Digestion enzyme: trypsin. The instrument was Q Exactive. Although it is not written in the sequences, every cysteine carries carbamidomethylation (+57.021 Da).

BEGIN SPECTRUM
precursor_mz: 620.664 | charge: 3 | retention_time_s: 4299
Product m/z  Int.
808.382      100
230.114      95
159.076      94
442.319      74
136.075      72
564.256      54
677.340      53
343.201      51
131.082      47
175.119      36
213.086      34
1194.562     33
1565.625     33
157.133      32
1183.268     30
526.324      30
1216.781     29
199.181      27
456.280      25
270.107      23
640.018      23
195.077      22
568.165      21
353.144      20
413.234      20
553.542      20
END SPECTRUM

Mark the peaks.
808.382 = y(7); 230.114 = b(3); 159.076 = b(2); 564.256 = y(5); 677.340 = y(6); 343.201 = b(4); 131.082 = a(2); 175.119 = y(1); 213.086 = PD internal; 1194.562 = y(11); 456.280 = b(5); 270.107 = PDG internal

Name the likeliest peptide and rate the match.
  SAAILLPDGTLMLNMSGR | 99%

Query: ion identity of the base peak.
m/z 808.382 is assigned as y(7), that is, the last 7 residues (MLNMSGR), charge 1+.